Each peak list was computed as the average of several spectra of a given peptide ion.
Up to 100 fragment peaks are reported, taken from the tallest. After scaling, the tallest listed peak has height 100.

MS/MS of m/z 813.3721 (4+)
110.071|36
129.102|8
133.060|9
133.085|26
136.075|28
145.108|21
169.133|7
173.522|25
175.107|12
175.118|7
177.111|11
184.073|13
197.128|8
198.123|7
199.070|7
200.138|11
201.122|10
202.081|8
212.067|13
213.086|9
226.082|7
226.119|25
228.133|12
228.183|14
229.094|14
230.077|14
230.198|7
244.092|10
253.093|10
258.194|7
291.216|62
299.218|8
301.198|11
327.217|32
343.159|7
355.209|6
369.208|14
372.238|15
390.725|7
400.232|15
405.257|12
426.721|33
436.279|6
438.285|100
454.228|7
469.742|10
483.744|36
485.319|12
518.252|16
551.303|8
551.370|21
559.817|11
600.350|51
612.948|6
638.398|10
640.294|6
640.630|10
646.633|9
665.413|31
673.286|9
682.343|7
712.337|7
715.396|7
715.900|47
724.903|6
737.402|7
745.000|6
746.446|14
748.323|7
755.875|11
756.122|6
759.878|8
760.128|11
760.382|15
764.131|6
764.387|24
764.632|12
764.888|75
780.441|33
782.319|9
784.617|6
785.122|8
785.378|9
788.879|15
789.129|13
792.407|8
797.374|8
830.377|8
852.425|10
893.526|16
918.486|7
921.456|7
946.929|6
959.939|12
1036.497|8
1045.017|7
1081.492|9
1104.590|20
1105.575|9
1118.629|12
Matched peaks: 291.216 y1; 438.285 y2; 551.370 y3; 665.413 y4; 780.441 y5; 390.725 y5 2+; 893.526 y6; 1118.629 y8; 559.817 y8 2+; 746.446 y10 2+; 918.486 y13 2+; 258.194 b1; 372.238 b2; 485.319 b3; 600.350 b4; 369.208 b5 2+; 426.721 b6 2+; 483.744 b7 2+; 355.209 b2-NH3; 518.252 b8-H3PO4 2+; 230.198 a1; 788.879 parent-H3PO4 4+; 343.159 internal-NID; 454.228 internal-PQID; 110.071 H immonium; 145.108 whole tag; 789.129 parent-H3PO4 4+ iso1
Match: (itraq4)-LNIDHDNS(ph)S(ph)DDNDK(itraq4)TPQIDNIFK(itraq4)
Assignment confidence: 0.80
Could also be: (itraq4)-LNIDHDNS(ph)SDDNDK(itraq4)T(ph)PQIDNIFK(itraq4) (confidence 0.10)
The doubt is over which residue is modified.

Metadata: Source species: Plasmodium falciparum. Fragmentation type: HCD.